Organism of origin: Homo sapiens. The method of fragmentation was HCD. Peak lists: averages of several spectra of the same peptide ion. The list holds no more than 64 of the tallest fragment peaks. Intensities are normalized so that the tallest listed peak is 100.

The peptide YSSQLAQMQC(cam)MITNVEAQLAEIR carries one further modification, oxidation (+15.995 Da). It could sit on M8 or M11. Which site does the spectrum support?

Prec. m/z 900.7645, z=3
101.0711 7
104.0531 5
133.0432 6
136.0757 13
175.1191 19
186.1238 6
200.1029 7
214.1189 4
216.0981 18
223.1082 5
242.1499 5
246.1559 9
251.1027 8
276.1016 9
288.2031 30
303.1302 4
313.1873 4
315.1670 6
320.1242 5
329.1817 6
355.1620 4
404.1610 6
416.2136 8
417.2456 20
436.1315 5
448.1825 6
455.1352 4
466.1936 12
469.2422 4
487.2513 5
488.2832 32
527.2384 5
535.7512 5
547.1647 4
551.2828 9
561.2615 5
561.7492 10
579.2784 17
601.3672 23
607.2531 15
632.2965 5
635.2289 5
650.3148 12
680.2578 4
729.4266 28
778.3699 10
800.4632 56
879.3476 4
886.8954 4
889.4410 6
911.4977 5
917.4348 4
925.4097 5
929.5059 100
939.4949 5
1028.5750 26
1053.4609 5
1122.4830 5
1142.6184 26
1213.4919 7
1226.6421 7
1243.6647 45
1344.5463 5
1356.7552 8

Putting the modification on M8 matches b8 at 925.4097, b9 at 1053.4609 and b10 at 1213.4919; putting it on M11 does not. So it is M8: YSSQLAQM(ox)QC(cam)MITNVEAQLAEIR.

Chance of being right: 99%
Labelled peaks: 101.0711 = imm(Q), 104.0531 = imm(M), 133.0432 = imm(C(cam)), 136.0757 = imm(Y), 175.1191 = y1, 186.1238 = int. NV-28, 200.1029 = int. AQ, 214.1189 = int. NV, 216.0981 = int. SQ, 223.1082 = a2, 242.1499 = int. QL, 251.1027 = b2, 276.1016 = int. QM(ox), 288.2031 = y2, 303.1302 = int. SSQ, 313.1873 = int. QLA, 315.1670 = int. TNV, 320.1242 = b3-18, 329.1817 = int. SQL, 404.1610 = int. QM(ox)Q, 416.2136 = int. SSQL, 417.2456 = y3, 436.1315 = int. M(ox)QC(cam), 448.1825 = b4-18, 466.1936 = b4, 488.2832 = y4, 551.2828 = a5, 561.2615 = b5-18, 579.2784 = b5, 601.3672 = y5, 650.3148 = b6, 729.4266 = y6, 778.3699 = b7, 800.4632 = y7, 911.4977 = y8-18, 925.4097 = b8, 929.5059 = y8, 1028.5750 = y9, 1053.4609 = b9, 1142.6184 = y10, 1213.4919 = b10, 1226.6421 = y11-17, 1243.6647 = y11, 1344.5463 = b11, 1356.7552 = y12